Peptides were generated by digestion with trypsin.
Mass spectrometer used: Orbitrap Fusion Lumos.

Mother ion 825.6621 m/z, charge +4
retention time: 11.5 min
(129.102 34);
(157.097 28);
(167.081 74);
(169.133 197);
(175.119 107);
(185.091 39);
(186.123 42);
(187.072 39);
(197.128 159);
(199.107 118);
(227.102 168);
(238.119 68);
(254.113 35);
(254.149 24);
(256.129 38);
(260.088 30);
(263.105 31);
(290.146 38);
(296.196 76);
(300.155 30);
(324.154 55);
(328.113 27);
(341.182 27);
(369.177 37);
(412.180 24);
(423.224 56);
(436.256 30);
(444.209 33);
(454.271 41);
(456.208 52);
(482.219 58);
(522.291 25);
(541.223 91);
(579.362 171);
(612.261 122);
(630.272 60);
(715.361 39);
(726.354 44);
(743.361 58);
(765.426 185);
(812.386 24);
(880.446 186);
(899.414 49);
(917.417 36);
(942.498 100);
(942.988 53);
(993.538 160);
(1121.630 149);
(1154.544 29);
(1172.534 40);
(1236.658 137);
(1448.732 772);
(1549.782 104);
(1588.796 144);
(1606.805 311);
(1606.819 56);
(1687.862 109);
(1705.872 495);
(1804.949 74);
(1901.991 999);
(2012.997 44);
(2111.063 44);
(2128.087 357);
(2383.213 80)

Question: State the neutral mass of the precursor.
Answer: Neutral mass = 4 × (m/z − 1.00728) = 3298.619 Da.

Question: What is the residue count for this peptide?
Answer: 32 residues in total.

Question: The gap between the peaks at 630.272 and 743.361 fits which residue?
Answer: It works out to 113.089, which fits leucine or isoleucine (L/I) (residue mass 113.084).

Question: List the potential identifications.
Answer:
1. EGLSGDALSSPSAPEPVVGTPDDKLDADYIKR 99%

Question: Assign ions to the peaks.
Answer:
129.102 → int. VG-CO
157.097 → int. VG
167.081 → int. SP-H2O
169.133 → int. PV-CO
175.119 → y1
185.091 → int. SP
187.072 → b2
197.128 → int. PV
199.107 → int. TP
227.102 → int. PE
238.119 → int. PSA-H2O
256.129 → int. PSA
260.088 → int. SGD
296.196 → int. PVV
300.155 → b3
324.154 → int. PEP
328.113 → int. PDD
369.177 → b4-H2O
423.224 → int. PEPV
444.209 → b5
456.208 → int. PDDK
522.291 → int. PEPVV
541.223 → b6-H2O
579.362 → y4
612.261 → b7-H2O
630.272 → b7
715.361 → a8
743.361 → b8
765.426 → y6
812.386 → b9-H2O
880.446 → y7
899.414 → b10-H2O
917.417 → b10
942.498 → y17-H2O++
942.988 → y17-NH3++
993.538 → y8
1121.630 → y9
1172.534 → b13
1236.658 → y10
1448.732 → y12
1549.782 → y13
1588.796 → y14-H2O
1606.805 → y14
1687.862 → y15-H2O
1705.872 → y15
1804.949 → y16
1901.991 → y17
2111.063 → y19-NH3
2128.087 → y19
2383.213 → y22

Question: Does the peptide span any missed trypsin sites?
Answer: 2: after K24 and K31.

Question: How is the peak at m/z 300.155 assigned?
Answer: The peak at m/z 300.155 is the ion b3, which here means the first 3 residues (EGL), charge 1+.

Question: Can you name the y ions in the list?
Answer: y1, y4, y6, y7, y8, y9, y10, y12, y13, y14, y15, y16, y17, y19 and y22.